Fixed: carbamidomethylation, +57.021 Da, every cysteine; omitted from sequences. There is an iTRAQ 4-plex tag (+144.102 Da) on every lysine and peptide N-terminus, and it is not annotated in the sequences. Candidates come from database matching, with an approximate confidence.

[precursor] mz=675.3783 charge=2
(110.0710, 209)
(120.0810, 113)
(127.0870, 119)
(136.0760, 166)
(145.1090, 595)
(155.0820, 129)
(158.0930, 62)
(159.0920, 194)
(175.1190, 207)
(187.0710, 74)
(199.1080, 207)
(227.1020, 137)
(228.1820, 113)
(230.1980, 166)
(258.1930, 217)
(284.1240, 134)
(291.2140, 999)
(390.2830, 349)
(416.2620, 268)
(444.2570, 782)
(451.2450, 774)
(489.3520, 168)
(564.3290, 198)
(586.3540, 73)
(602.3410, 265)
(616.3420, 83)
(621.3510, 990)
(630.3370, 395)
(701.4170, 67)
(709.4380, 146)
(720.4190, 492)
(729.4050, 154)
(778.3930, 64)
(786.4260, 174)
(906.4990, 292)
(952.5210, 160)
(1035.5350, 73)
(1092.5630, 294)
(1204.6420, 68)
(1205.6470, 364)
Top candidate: LGEWVGLCK
Match probability: 99%
Elemental formula: C56[13C]6H100N14[15N]2O15S; Mass error: +0.3 ppm; Bond coverage: 8 of 8; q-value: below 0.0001; Measured neutral mass: 1348.742 Da; Order taken from the database: none
Peak assignments: 291.2140 y1, 621.3510 y4, 444.2570 b3, 451.2450 y2, 145.1090 whole tag, 720.4190 y5, 630.3370 b4, 1092.5630 y8, 906.4990 y6, 416.2620 a3, 602.3410 a4, 258.1930 b1, 564.3290 y3, 159.0920 immonium W, 786.4260 b6, 230.1980 a1, 729.4050 b5, 187.0710 int GE, 1035.5350 y7

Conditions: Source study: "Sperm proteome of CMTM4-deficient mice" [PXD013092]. Derived from Mus musculus. Conditions of this sample: material: sperm; itraq mix: Cmtm4 knockout and wild type. Cleavage enzyme: trypsin. The spectra were recorded on Q Exactive.